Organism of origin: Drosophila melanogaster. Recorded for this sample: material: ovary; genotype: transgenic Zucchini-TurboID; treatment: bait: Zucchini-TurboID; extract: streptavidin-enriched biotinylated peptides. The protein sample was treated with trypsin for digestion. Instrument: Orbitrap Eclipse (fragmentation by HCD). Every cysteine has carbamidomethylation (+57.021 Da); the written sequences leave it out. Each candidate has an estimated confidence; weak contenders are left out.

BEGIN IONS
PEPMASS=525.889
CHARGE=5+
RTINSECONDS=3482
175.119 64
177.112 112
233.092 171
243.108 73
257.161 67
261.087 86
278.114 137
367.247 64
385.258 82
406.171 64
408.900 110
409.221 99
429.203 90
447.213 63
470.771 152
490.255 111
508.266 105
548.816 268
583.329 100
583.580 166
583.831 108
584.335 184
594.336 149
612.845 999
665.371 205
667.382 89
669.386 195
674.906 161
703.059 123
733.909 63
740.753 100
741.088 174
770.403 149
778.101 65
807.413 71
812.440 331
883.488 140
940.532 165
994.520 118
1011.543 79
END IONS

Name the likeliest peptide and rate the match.
1. YNQILRIEEEIGAGVKFAGKSFR [99%]

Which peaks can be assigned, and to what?
175.119 → y(1)
409.221 → y(3)
594.336 → y(5)
665.371 → y(6)
812.440 → y(7)
940.532 → y(8)
470.771 → y(8)++
548.816 → y(10)++
584.335 → y(11)++
612.845 → y(12)++
408.900 → y(12)+++
669.386 → y(13)++
733.909 → y(14)++
703.059 → y(19)+++
740.753 → y(20)+++
278.114 → b(2)
406.171 → b(3)
261.087 → b(2)-NH3
243.108 → internal NQ
257.161 → internal AGK
741.088 → y(20)+++ 13C

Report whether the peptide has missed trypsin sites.
3, located after R6, K16 and K20.

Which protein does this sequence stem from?
Enolase (Eno, P15007), residues 475 to 497.

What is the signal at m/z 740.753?
m/z 740.753 represents y(20)+++, namely the last 20 residues (ILRIEEEIGAGVKFAGKSFR), charge 3+.

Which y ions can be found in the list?
y1, y3, y5, y6, y7, y8, y10, y11, y12, y13, y14, y19 and y20.